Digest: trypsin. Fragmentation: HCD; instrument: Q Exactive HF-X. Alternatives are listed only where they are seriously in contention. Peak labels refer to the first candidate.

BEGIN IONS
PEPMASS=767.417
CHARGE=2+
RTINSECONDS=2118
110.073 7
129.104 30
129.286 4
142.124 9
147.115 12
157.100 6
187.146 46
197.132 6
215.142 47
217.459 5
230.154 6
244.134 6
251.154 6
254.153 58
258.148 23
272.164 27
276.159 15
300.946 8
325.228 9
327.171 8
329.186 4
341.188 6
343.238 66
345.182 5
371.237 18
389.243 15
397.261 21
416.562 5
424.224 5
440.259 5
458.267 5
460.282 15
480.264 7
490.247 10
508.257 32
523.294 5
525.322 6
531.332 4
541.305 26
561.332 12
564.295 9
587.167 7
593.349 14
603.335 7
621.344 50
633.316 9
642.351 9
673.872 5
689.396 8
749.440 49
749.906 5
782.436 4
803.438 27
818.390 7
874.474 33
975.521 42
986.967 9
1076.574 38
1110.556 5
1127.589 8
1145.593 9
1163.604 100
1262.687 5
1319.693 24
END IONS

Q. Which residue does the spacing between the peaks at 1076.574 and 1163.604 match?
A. Measured gap 87.030 versus residue mass 87.032: a match to serine (S).

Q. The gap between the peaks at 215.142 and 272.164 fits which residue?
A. The match is glycine (G): gap 57.022, residue mass 57.021.

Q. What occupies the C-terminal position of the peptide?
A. Lysine, K.

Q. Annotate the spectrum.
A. 147.12 y1, 276.16 y2, 389.24 y3, 460.28 y4, 561.33 y5, 689.40 y6, 803.44 y7, 874.47 y8, 975.52 y9, 1076.57 y10, 1163.60 y11, 1319.69 y13, 215.14 b2, 272.16 b3, 371.24 b4, 458.27 b5, 1145.59 b12, 129.10 y1-18, 258.15 y2-18, 197.13 b2-18, 254.15 b3-18, 440.26 b5-18, 541.31 b6-18, 642.35 b7-18, 1127.59 b12-18, 187.15 a2, 343.24 a4, 157.10 int GV, 244.13 int GVS, 345.18 int TGVS

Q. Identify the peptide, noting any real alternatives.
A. LTGVSTTANQTAIEK (prob. 0.99)

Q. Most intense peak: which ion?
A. It is y11 at m/z 1163.604: the last 11 residues (STTANQTAIEK), charge 1+.